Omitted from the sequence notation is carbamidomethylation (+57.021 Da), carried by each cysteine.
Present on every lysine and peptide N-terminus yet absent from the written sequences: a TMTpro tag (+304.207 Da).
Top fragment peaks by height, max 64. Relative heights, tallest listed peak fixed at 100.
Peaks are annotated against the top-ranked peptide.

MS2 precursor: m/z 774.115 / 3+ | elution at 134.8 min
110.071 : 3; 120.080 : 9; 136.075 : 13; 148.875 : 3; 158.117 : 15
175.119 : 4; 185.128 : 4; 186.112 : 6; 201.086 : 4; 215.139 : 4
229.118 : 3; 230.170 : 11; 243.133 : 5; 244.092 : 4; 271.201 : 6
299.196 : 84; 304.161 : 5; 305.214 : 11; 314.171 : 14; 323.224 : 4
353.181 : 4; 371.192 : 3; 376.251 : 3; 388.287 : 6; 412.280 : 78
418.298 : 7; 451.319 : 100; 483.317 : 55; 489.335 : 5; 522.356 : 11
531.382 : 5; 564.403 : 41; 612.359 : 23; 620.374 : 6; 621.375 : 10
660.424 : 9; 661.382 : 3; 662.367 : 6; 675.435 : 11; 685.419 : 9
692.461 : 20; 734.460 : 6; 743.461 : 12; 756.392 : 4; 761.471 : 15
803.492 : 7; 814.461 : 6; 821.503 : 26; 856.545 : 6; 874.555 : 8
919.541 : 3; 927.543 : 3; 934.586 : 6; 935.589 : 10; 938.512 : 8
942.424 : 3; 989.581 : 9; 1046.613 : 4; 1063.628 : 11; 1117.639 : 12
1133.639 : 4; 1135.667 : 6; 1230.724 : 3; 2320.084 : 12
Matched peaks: y1 451.319, y2 522.356, y3 685.419, y4 814.461, y5 927.543, b1 418.298, b2 531.382, b3 660.424, b4 761.471, b5 874.555, b6 989.581, b7 1117.639, b8 1230.724, b4-H2O 743.461, b5-H2O 856.545, imm(Y) 136.075, cleaved tag 305.214
Top hit: LLETIDQLYLEYAK
Match confidence: confident
Matched intensity: 30%
Bonds covered: 13 of 13
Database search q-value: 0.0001
Neutral mass: 2319.323 Da
Order not fixed by the main ion series: none

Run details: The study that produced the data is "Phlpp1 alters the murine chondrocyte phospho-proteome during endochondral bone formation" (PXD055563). The origin of the sample is Mus musculus. Conditions of this sample: material: chondrocytes; extract: total protein (unenriched); fraction: 12. The proteins underwent trypsin digestion. Acquisition was done on Orbitrap Fusion Lumos.